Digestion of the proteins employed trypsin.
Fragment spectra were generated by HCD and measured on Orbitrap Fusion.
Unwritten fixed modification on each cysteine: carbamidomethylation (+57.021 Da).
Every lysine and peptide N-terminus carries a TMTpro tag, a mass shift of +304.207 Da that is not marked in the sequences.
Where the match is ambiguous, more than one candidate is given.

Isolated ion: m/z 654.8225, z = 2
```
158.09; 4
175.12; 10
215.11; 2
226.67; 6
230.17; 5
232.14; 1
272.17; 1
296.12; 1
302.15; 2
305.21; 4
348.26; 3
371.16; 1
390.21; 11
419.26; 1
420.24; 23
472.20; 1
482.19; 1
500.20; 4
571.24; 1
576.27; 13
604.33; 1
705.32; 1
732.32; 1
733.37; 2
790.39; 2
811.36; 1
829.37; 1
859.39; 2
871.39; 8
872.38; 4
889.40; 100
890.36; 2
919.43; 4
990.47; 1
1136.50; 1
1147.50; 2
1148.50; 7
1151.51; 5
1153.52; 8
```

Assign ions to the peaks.
y1-NH3 = 158.09, y1 = 175.12, y2-NH3 = 215.11, y2 = 232.14, y3-NH3 = 302.15, intact tag = 305.21, PSEG internal = 371.16, y4 = 390.21, b1 = 420.24, PSEGE internal = 500.20, PSEGEA internal = 571.24, y6 = 576.27, b3 = 604.33, y7 = 705.32, b4 = 733.37, b5 = 790.39, y9-H2O = 871.39, y9-NH3 = 872.38, y9 = 889.40, b6 = 919.43, b7 = 990.47

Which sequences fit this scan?
DPSEGEASGR - confident

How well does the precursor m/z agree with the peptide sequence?
With a calculated m/z of 654.8212, the error comes to +2.0 ppm.